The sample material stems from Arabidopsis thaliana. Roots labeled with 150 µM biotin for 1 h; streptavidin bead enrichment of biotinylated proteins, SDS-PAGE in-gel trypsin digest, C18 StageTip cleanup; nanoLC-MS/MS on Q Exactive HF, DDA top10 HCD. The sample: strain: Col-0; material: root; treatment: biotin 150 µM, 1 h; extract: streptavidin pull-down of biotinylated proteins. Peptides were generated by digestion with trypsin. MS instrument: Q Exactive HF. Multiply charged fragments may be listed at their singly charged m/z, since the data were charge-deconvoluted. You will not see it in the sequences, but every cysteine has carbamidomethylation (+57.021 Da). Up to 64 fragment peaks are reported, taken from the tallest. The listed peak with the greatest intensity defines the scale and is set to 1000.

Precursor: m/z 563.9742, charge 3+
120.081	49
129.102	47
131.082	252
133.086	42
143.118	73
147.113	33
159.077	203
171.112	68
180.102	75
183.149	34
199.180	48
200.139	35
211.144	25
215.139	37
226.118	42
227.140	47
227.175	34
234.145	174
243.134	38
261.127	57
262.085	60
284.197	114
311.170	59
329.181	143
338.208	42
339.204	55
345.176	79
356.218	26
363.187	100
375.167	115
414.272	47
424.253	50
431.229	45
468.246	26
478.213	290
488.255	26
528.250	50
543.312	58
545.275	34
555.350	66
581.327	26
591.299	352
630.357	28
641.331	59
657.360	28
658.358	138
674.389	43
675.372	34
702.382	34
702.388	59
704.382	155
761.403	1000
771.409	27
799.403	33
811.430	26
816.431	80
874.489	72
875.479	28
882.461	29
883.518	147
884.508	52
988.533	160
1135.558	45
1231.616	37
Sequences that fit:
  SAIGILM(ox)NLGLIDESK	99%
Mods: oxidation on M7; Monoisotopic mass: 1688.9019 Da; Precursor mass error: -0.7 ppm; Share of listed intensity explained: 75%; Backbone bonds with an ion: 12 of 15; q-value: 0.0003; Residues whose order the peaks leave open: S1-A2, I3-G4
Peak identities: 129.102 y1-H2O, 131.082 a2, 143.118 int IG-CO, 147.113 y1, 159.077 b2, 171.112 int IG, 199.180 int IL-CO, 227.175 int IL, 234.145 y2, 261.127 int LM(ox), 262.085 int M(ox)N, 284.197 int IGI, 311.170 b4-H2O, 329.181 b4, 345.176 y3-H2O, 363.187 y3, 375.167 int LM(ox)N, 424.253 b5-H2O, 431.229 int GILM(ox), 478.213 y4, 488.255 int ILM(ox)N, 555.350 b6, 591.299 y5, 674.389 a7, 702.388 b7, 704.382 y6, 761.403 y7, 799.403 b8-NH3, 816.431 b8, 874.489 y8, 988.533 y9, 1135.558 y10, 1231.616 y11-NH3